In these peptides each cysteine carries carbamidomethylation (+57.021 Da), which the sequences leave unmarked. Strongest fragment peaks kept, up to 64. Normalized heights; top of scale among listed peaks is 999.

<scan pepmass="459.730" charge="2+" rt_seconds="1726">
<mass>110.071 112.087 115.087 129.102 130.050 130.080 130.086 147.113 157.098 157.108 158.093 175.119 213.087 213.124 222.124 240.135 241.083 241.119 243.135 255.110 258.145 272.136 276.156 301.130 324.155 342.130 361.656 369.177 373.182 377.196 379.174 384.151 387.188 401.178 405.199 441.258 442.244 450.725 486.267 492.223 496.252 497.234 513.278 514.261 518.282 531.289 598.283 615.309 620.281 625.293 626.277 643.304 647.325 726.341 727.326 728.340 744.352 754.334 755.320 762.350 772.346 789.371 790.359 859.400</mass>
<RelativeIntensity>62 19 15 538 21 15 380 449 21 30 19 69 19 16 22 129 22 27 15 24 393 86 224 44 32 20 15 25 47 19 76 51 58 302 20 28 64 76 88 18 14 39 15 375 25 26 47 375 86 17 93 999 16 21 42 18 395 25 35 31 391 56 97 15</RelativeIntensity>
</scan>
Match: RDELEEK (confidence 0.99)
Mods: none | Chemical formula: C37H63N11O16 | Monoisotopic mass: 917.4454 Da | Share of listed intensity explained: 82% | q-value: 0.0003 | Order not shown by the fragments: none
Peak annotations:
immonium R-NH3	112.087
y1-H2O	129.102
y1-NH3	130.086
y1	147.113
internal-EL	243.135
b2-NH3	255.110
y2-H2O	258.145
b2	272.136
y2	276.156
a3	373.182
b3-NH3	384.151
y3-H2O	387.188
b3	401.178
y3	405.199
precursor-H2O 2+	450.725
a4	486.267
b4-H2O	496.252
b4-NH3	497.234
b4	514.261
y4	518.282
a5	615.309
b5-H2O	625.293
b5-NH3	626.277
b5	643.304
y5	647.325
a6	744.352
b6-H2O	754.334
b6-NH3	755.320
y6	762.350
b6	772.346

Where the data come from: Enzyme: trypsin. Instrument: Orbitrap Exploris 480, HCD.